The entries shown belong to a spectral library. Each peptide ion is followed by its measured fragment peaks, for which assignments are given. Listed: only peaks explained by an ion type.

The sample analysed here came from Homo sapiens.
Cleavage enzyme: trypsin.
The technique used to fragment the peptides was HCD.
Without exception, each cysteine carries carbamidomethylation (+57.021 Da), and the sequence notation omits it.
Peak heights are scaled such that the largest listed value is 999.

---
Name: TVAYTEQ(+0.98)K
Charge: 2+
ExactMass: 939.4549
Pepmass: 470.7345
mass_to_charge: [72.0814, 74.0607, 84.0450, 84.0813, 102.0553, 129.1022, 136.0753, 147.1126, 173.1283, 183.1124, 201.1230, 231.0984, 235.1074, 258.1439, 276.1535, 387.1871, 506.2437, 669.3046, 740.3481]
int: [143, 65, 29, 49, 25, 150, 50, 52, 999, 25, 223, 44, 24, 73, 67, 29, 71, 55, 163]
ann: ["imm. V", "a1", "imm. E-H2O", "imm. K-NH3", "imm. E", "y1-H2O", "imm. Y", "y1", "a2", "b2-H2O", "b2", "internal-TE", "internal-AY", "y2-H2O", "y2", "y3-H2O", "y4", "y5", "y6"]
P(correct): 0.99

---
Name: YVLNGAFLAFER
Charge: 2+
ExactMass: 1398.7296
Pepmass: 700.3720
mass_to_charge: [120.0810, 136.0757, 175.1188, 228.1341, 235.1438, 243.1086, 263.1388, 285.1567, 287.1356, 304.1611, 332.1966, 376.2236, 434.2047, 451.2302, 522.2670, 530.2617, 635.3503, 782.4188, 853.4528, 910.4780, 1007.4927, 1024.5199, 1120.5769, 1137.6046]
int: [49, 569, 113, 38, 999, 38, 381, 31, 14, 38, 25, 26, 28, 89, 204, 27, 197, 298, 111, 341, 77, 271, 114, 307]
ann: ["imm. F", "imm. Y", "y1", "internal-LN", "a2", "internal-NGA", "b2", "internal-LNG", "y2-NH3", "y2", "internal-AFL", "b3", "y3-NH3", "y3", "y4", "b5-NH3", "y5", "y6", "y7", "y8", "y9-NH3", "y9", "y10-NH3", "y10"]
P(correct): 0.99

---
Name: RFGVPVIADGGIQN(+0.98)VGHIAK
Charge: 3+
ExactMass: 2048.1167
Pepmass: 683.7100
mass_to_charge: [120.0806, 129.1019, 130.0859, 147.1122, 201.1223, 460.2638, 624.3790, 628.3915, 656.3864, 739.4067, 769.4731, 850.4369, 867.4612, 955.5347, 1069.5757, 1209.6161]
int: [433, 450, 231, 273, 194, 410, 210, 199, 999, 266, 365, 235, 300, 258, 408, 202]
ann: ["imm. F", "y1-H2O", "y1-NH3", "y1", "y2-NH3", "b4", "y6", "a6", "b6", "y7", "b7", "y8-NH3", "y8", "b9", "b11", "y12"]
P(correct): 0.98